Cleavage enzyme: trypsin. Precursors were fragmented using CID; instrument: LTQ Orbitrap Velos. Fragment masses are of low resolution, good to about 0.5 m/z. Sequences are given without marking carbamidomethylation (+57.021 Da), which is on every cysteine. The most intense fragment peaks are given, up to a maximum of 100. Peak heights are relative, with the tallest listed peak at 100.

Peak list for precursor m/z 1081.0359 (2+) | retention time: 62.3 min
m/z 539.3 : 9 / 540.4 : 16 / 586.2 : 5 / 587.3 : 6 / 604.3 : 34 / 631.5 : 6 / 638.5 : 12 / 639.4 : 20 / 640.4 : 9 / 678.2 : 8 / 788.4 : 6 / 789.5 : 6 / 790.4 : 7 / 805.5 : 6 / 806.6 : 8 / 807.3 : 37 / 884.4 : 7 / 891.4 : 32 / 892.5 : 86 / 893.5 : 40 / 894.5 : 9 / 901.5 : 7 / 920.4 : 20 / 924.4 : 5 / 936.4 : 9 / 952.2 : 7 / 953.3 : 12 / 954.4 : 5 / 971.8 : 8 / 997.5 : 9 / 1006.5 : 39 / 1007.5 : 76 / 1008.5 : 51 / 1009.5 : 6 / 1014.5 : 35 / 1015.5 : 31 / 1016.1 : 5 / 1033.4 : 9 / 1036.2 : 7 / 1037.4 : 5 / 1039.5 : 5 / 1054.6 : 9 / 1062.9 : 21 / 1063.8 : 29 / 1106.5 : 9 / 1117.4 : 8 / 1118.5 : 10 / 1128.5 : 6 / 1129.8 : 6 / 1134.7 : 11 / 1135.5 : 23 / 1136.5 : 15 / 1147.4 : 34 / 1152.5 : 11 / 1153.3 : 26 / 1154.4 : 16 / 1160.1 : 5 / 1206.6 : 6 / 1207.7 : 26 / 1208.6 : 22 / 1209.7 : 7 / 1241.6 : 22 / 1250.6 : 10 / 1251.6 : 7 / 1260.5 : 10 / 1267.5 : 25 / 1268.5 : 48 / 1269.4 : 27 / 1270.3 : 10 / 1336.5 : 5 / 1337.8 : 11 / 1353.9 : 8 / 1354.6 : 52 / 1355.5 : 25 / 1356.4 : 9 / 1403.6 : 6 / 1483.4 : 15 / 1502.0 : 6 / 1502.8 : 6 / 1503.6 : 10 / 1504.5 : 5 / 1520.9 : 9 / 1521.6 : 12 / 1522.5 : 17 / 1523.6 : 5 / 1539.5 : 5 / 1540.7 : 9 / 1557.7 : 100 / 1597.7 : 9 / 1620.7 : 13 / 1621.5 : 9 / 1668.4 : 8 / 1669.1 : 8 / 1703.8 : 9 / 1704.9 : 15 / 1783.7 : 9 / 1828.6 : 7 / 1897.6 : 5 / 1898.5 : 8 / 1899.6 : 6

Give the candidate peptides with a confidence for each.
* ITQNFPGE[+14.0157]INLIENACNSL - fairly confident, 90%

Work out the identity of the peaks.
{"y6": 678.2, "y7 +E": 807.3, "y8 +I": 920.4, "y9 +L": 1033.4, "y10 +N": 1147.4, "y11 +I": 1260.5, "y12 +E[+14.0157]": 1403.6, "y14 +PG": 1557.7, "y15 +F": 1704.9, "b5": 604.3, "b8 +PGE[+14.0157]": 901.5, "b9 +I": 1014.5, "b10 +N": 1128.5, "b11 +L": 1241.6, "b12 +I": 1354.6, "b14 +EN": 1597.7, "y14-NH3": 1540.7, "b5-H2O": 586.2, "b5-NH3": 587.3, "b8-NH3": 884.4, "b9-NH3": 997.5, "b12 isotope": 1355.5}

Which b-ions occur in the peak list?
b5, b8, b9, b10, b11, b12 and b14.